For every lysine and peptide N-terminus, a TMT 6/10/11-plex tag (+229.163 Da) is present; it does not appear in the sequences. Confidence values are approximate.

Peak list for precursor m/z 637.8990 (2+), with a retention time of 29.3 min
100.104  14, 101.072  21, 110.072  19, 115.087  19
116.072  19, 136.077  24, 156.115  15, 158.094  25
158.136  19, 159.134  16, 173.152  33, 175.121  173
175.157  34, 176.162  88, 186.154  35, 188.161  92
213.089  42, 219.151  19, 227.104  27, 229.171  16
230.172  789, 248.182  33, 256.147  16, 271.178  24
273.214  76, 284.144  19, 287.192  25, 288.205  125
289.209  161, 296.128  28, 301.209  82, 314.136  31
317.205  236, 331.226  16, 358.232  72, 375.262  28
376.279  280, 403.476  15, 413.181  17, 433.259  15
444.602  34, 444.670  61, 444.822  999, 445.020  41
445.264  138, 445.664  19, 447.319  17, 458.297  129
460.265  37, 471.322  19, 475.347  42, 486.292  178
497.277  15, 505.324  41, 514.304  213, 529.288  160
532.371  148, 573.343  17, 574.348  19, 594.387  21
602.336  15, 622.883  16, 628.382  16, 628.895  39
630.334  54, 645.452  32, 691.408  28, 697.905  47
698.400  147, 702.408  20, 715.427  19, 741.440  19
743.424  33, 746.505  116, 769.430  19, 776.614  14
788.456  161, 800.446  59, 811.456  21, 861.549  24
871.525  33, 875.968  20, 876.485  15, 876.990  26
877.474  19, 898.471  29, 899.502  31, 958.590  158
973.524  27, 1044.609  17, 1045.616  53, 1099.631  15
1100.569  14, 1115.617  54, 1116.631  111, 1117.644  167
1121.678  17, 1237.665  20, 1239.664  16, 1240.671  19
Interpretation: SPDTLGVK - firm
Modified residues: only the fixed ones
Matched peaks: 230.172: whole tag, 376.279: y1, 317.205: b1, 289.209: a1, 529.288: b3, 958.590: y7, 532.371: y3, 746.505: y5, 800.446: b6, 630.334: b4, 475.347: y2, 628.895: p-H2O++, 743.424: b5, 645.452: y4, 899.502: b7, 314.136: int. PDT, 296.128: int. PDT-H2O, 715.427: a5

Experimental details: The proteins were cleaved with trypsin. Fragmentation method: HCD.